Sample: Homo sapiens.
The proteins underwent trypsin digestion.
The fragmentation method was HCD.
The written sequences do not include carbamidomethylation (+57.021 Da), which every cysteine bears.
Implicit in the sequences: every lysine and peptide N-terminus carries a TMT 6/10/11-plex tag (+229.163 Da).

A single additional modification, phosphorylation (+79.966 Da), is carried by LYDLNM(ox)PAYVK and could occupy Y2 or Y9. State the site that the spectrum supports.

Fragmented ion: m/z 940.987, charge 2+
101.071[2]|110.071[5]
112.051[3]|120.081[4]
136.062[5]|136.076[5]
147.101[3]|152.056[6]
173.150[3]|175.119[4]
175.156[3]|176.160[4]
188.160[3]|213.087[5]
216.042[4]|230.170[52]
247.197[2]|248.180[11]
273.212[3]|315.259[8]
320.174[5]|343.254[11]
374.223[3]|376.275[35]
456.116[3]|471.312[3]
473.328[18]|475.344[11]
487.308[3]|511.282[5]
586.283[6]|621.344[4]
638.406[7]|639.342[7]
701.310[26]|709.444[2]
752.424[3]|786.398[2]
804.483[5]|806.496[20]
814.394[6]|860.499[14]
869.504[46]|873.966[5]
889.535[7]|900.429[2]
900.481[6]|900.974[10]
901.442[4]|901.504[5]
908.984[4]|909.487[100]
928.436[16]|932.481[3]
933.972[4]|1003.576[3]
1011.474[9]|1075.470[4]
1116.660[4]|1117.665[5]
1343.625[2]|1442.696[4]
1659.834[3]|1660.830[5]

The position is Y2, as in LY(ph)DLNM(ox)PAYVK. The modification must be on Y2, not on Y9, to fit b3 at 701.310, y5 at 806.496 and b5 at 928.436.

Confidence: almost certain, 99%
Matched peaks:
y1: 376.275
y2: 475.344
y3: 638.406
y4: 709.444
y5: 806.496
b1: 343.254
b2: 586.283
b3: 701.310
b4: 814.394
b5: 928.436
b6: 1075.470
y6-CH4SO: 889.535
y7-CH4SO: 1003.576
y8-CH4SO: 1116.660
y9-H2O++: 639.342
b6-CH4SO: 1011.474
a1: 315.259
a4: 786.398
parent-CH4SO++: 908.984
immonium Y: 136.076
immonium Y(ph): 216.042
tag ion: 230.170
y8-CH4SO isotope: 1117.665